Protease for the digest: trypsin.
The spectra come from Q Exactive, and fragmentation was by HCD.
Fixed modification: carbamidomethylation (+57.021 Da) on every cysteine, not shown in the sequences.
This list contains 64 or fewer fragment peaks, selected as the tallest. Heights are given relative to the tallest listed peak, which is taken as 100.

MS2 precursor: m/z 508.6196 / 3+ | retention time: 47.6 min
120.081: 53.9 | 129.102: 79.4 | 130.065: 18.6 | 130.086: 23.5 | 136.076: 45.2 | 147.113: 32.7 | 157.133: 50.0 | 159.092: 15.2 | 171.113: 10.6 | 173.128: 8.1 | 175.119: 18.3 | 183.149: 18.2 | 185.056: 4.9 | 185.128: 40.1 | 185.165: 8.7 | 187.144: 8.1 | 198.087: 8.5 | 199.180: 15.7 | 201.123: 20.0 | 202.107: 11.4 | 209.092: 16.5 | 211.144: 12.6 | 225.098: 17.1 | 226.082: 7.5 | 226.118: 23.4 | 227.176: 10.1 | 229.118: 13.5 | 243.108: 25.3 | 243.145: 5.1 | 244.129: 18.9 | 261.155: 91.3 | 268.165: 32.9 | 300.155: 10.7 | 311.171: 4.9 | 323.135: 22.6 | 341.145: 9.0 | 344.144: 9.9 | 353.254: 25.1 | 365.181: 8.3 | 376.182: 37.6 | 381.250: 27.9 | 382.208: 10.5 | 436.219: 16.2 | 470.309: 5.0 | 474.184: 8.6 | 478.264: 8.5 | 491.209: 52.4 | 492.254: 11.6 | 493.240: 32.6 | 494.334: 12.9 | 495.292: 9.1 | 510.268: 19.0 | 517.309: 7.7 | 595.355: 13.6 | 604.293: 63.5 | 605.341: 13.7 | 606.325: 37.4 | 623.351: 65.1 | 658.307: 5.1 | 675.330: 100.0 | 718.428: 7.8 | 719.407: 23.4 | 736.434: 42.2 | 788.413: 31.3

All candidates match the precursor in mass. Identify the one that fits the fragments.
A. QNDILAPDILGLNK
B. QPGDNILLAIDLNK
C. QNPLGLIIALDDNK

C: QNPLGLIIALDDNK. Matched ions (b and y): 3 for A, 3 for B and 11 for C.

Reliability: very strong
Peaks accounted for:
129.10 y1-18
130.09 y1-17
147.11 y1
157.13 internal IA-28
171.11 internal LG
183.15 internal PL-28
185.13 internal IA
199.18 internal LI-28
201.12 internal LD-28
211.14 internal PL
225.10 b2-18
226.08 b2-17
227.18 internal LI
229.12 internal LD
243.11 b2
243.15 y2-18
244.13 y2-17
261.16 y2
268.17 internal PLG
300.16 internal ALD
323.14 b3-17
344.14 internal LDD
376.18 y3
381.25 internal PLGL
382.21 internal NPLG
436.22 b4-17
474.18 y4-17
491.21 y4
492.25 b5-18
493.24 b5-17
494.33 internal PLGLI
510.27 b5
595.36 a6
604.29 y5
605.34 b6-18
606.33 b6-17
623.35 b6
658.31 y6-17
675.33 y6
718.43 b7-18
719.41 b7-17
736.43 b7
788.41 y7